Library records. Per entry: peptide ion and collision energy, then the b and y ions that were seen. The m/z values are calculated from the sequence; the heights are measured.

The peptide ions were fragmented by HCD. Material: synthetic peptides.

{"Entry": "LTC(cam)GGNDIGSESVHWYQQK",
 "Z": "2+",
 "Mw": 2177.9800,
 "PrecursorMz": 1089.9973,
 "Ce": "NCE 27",
 "m_z": [403.230, 566.293, 718.282, 752.373, 874.405, 889.432, 902.916, 982.931, 1033.455, 1348.628, 1427.622, 1461.712],
 "relInt": [19, 54, 32, 34, 21, 61, 19, 100, 25, 99, 29, 63],
 "ann": ["y3", "y4", "b7", "y5", "y15++", "y6", "y16++", "y17++", "y18++", "y11", "b14", "y12"]}

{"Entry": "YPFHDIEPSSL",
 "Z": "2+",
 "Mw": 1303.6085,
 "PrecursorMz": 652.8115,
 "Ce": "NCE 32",
 "m_z": [110.071, 132.102, 219.134, 261.123, 306.166, 330.642, 387.184, 403.219, 451.706, 500.232, 543.748, 545.251, 660.278, 773.362, 902.404, 1086.489, 1173.521],
 "relInt": [6, 26, 52, 7, 7, 2, 3, 39, 7, 11, 3, 10, 22, 23, 100, 15, 5],
 "ann": ["immonium H", "y1", "y2", "b2", "y3", "b5++", "b6++", "y4", "b7++", "b8++", "b9++", "b4", "b5", "b6", "b7", "b9", "b10"]}

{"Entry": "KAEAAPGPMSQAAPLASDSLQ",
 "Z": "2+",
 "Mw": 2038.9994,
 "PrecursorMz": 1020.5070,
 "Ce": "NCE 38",
 "m_z": [147.076, 200.139, 260.160, 329.182, 347.193, 400.219, 470.731, 471.256, 534.761, 549.251, 568.309, 570.279, 625.330, 830.425, 853.424, 940.456, 1068.514, 1139.551, 1210.589],
 "relInt": [100, 12, 38, 15, 3, 25, 6, 58, 8, 6, 9, 24, 19, 16, 13, 10, 10, 16, 31],
 "ann": ["y1", "b2", "y2", "b3", "y3", "b4", "b10++", "b5", "b11++", "y5", "b6", "b12++", "b7", "y8", "b9", "b10", "b11", "b12", "b13"]}

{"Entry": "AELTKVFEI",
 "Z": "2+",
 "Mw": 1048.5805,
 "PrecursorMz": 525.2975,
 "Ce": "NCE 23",
 "m_z": [132.102, 201.087, 261.145, 314.171, 395.229, 408.213, 415.219, 425.258, 459.750, 489.779, 507.281, 543.314, 635.376, 642.382, 736.424, 789.451, 849.508, 918.493, 978.551],
 "relInt": [36, 90, 8, 12, 1, 6, 7, 13, 9, 2, 4, 3, 12, 11, 48, 19, 100, 49, 3],
 "ann": ["y1", "b2", "y2", "b3", "b7++", "y3", "b4", "y7++", "b8++", "y8++", "y4", "b5", "y5", "b6", "y6", "b7", "y7", "b8", "y8"]}

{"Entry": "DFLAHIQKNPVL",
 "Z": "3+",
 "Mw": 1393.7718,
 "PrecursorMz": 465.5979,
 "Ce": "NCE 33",
 "m_z": [132.102, 231.170, 263.103, 328.223, 376.187, 442.266, 447.224, 474.785, 477.264, 510.303, 534.285, 566.846, 570.361, 582.812, 584.283, 640.380, 697.367, 698.420, 811.504, 825.425, 948.562, 953.520],
 "relInt": [89, 10, 100, 52, 8, 14, 2, 61, 5, 50, 9, 49, 12, 5, 5, 2, 4, 15, 14, 3, 2, 3],
 "ann": ["y1", "y2", "b2", "y3", "b3", "y4", "b4", "y8++", "b8++", "y9++", "b9++", "y10++", "y5", "b10++", "b5", "y11++", "b6", "y6", "y7", "b7", "y8", "b8"]}

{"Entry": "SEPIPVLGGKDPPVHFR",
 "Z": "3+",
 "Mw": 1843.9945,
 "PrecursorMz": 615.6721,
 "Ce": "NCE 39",
 "m_z": [175.119, 217.082, 314.135, 322.187, 328.187, 376.714, 555.296, 611.838, 655.367, 661.372, 709.899, 752.420, 867.447, 1052.564, 1109.585, 1222.669],
 "relInt": [48, 15, 5, 6, 6, 18, 3, 12, 15, 5, 18, 100, 6, 3, 11, 4],
 "ann": ["y1", "b2", "b3", "y2", "y5++", "y6++", "y10++", "y11++", "y5", "y12++", "y13++", "y6", "y7", "y9", "y10", "y11"]}

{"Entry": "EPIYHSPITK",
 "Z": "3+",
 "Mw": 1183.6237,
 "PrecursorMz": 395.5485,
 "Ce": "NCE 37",
 "m_z": [147.113, 229.652, 248.160, 273.168, 341.698, 361.245, 423.229, 458.297, 545.329, 682.388, 845.452],
 "relInt": [59, 11, 100, 1, 54, 15, 10, 60, 56, 15, 7],
 "ann": ["y1", "y4++", "y2", "y5++", "y6++", "y3", "y7++", "y4", "y5", "y6", "y7"]}

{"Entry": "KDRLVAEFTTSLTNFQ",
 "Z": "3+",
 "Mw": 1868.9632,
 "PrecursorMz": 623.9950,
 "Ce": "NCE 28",
 "m_z": [147.076, 244.129, 294.145, 406.735, 408.188, 480.269, 509.235, 530.793, 581.317, 624.833, 681.375, 683.420, 731.899, 788.920, 812.462, 862.454, 959.531, 1060.579],
 "relInt": [100, 1, 38, 2, 2, 4, 2, 5, 6, 16, 27, 2, 25, 63, 7, 41, 4, 2],
 "ann": ["y1", "b2", "y2", "b7++", "y3", "b8++", "y4", "b9++", "b10++", "b11++", "b12++", "b6", "b13++", "b14++", "b7", "b15++", "b8", "b9"]}

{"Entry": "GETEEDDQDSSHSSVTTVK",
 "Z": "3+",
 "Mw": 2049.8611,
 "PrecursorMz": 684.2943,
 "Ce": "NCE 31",
 "m_z": [147.113, 187.071, 246.181, 288.119, 347.229, 417.162, 429.738, 448.277, 473.254, 516.770, 547.345, 574.283, 634.377, 638.312, 695.826, 721.409, 753.339, 817.861, 858.468, 882.382, 932.906, 945.500, 1032.532, 1147.559],
 "relInt": [19, 32, 10, 11, 7, 4, 7, 11, 4, 14, 3, 16, 8, 24, 42, 19, 100, 89, 11, 32, 25, 8, 10, 9],
 "ann": ["y1", "b2", "y2", "b3", "y3", "b4", "y8++", "y4", "y9++", "y10++", "y5", "y11++", "y6", "y12++", "y13++", "y7", "y14++", "y15++", "y8", "y16++", "y17++", "y9", "y10", "y11"]}

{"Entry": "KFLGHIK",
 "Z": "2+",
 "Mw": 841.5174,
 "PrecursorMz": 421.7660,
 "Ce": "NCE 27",
 "m_z": [147.113, 260.197, 276.171, 292.171, 348.713, 357.719, 389.255, 397.256, 446.276, 454.277, 567.361, 583.335, 696.419, 714.430],
 "relInt": [31, 18, 7, 5, 2, 4, 4, 7, 2, 21, 60, 29, 33, 100],
 "ann": ["y1", "y2", "b2", "b5++", "b6++", "y6++", "b3", "y3", "b4", "y4", "y5", "b5", "b6", "y6"]}

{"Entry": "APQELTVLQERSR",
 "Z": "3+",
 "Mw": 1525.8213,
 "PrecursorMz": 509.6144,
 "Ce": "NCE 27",
 "m_z": [169.097, 175.119, 209.630, 262.151, 297.156, 338.180, 394.722, 418.252, 426.198, 444.257, 494.780, 539.282, 551.322, 615.844, 640.330, 679.873, 728.399, 739.398, 788.437],
 "relInt": [14, 1, 1, 1, 2, 1, 5, 1, 5, 7, 30, 2, 34, 71, 1, 100, 14, 1, 1],
 "ann": ["b2", "y1", "y3++", "y2", "b3", "y5++", "y6++", "y3", "b4", "y7++", "y8++", "b5", "y9++", "y10++", "b6", "y11++", "y12++", "b7", "y6"]}

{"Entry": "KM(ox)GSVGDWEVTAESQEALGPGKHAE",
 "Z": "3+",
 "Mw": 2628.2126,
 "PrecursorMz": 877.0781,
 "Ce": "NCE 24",
 "m_z": [148.060, 356.156, 503.719, 553.253, 603.777, 612.304, 638.326, 691.308, 695.347, 703.816, 762.868, 808.431, 812.402, 875.883, 876.924, 879.468, 911.402, 969.963, 1006.430, 1008.511, 1055.987, 1105.498, 1105.522, 1177.548, 1223.601, 1251.066],
 "relInt": [3, 3, 2, 2, 1, 2, 6, 1, 11, 2, 3, 3, 4, 4, 100, 5, 3, 3, 3, 3, 3, 3, 3, 5, 2, 2],
 "ann": ["y1", "y3", "b9++", "b10++", "b11++", "y12++", "y6", "b7", "y7", "b13++", "y15++", "y8", "y16++", "b16++", "y17++", "y9", "b17++", "y18++", "b9", "y10", "y20++", "b10", "y21++", "y23++", "y12", "y24++"]}

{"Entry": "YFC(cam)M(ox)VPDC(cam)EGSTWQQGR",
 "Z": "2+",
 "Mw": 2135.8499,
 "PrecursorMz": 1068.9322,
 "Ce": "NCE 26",
 "m_z": [175.119, 232.140, 311.139, 360.199, 471.170, 488.258, 618.205, 674.337, 710.799, 717.273, 760.333, 775.385, 814.326, 833.851, 862.417, 913.866, 919.438, 929.353, 987.401, 1048.481, 1089.384, 1208.511, 1218.426, 1275.448, 1323.538, 1420.591, 1463.528, 1519.659, 1666.695, 1826.725],
 "relInt": [2, 9, 2, 9, 11, 9, 20, 7, 4, 50, 2, 5, 2, 1, 4, 22, 12, 2, 2, 5, 2, 7, 4, 2, 3, 100, 1, 6, 2, 1],
 "ann": ["y1", "y2", "b2", "y3", "b3", "y4", "b4", "y5", "y12++", "b5", "y13++", "y6", "b6", "y14++", "y7", "y15++", "y8", "b7", "y16++", "y9", "b8", "y10", "b9", "b10", "y11", "y12", "b12", "y13", "y14", "y15"]}

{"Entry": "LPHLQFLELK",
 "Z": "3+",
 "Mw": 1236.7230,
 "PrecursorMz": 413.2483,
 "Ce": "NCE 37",
 "m_z": [147.113, 211.144, 260.197, 295.176, 348.203, 389.229, 461.287, 502.324, 514.300, 562.827, 589.346, 649.392, 736.414, 777.451, 890.535, 978.541, 1027.594],
 "relInt": [100, 3, 91, 2, 55, 32, 10, 27, 21, 3, 11, 22, 19, 14, 25, 2, 5],
 "ann": ["y1", "b2", "y2", "b5++", "b3", "y6++", "b4", "y4", "y8++", "y9++", "b5", "y5", "b6", "y6", "y7", "b8", "y8"]}